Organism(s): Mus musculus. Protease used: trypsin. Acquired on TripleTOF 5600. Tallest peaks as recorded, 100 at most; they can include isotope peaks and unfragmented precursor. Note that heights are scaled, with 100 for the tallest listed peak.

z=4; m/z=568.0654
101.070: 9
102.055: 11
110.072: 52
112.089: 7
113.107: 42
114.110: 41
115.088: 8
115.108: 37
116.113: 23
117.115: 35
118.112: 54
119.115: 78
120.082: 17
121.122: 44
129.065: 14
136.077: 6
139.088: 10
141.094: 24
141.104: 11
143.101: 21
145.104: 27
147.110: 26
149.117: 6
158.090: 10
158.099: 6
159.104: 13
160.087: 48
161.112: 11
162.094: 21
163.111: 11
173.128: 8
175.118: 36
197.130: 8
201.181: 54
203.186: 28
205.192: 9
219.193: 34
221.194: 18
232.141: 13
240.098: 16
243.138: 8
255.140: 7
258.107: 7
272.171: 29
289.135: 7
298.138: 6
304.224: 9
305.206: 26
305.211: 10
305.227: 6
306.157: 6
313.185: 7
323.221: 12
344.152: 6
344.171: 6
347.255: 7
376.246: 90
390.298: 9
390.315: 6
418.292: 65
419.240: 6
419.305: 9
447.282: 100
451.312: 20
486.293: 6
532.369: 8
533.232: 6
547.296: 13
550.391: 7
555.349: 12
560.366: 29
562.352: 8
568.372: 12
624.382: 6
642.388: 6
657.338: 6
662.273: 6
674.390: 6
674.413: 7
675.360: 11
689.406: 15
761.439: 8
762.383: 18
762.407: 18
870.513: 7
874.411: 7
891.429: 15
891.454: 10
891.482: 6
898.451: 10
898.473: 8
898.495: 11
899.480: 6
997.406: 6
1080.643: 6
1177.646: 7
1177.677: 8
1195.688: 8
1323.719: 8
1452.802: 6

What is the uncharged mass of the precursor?
With 1.00728 as the proton mass, (m/z − 1.00728) × 4 = 2268.232 Da.

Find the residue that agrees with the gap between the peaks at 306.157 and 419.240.
Taking the difference yields 113.083, in agreement with leucine or isoleucine (L/I), residue mass 113.084.

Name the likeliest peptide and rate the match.
- (+304.21)-AALEQEK(+304.21)ESQQLMR: confident, 99%

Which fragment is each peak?
imm. Q (101.07); imm. E (102.06); reporter ion (113.11); reporter ion (114.11); reporter ion (115.11); reporter ion (116.11); reporter ion (117.12); reporter ion (118.11); reporter ion (119.12); reporter ion (121.12); y1-NH3 (158.09); y1 (175.12); y2-NH3 (289.14); tag ion (305.21); y2 (306.16); internal-SQQ (344.15); b1 (376.25); y3 (419.24); b2 (447.28); a3 (532.37); y4 (547.30); b3 (560.37); y5 (675.36); b4 (689.41); y6 (762.38); y7-NH3 (874.41); y7 (891.43); y8 (1323.72)

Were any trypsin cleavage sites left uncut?
Yes; the enzyme missed 1, after K7.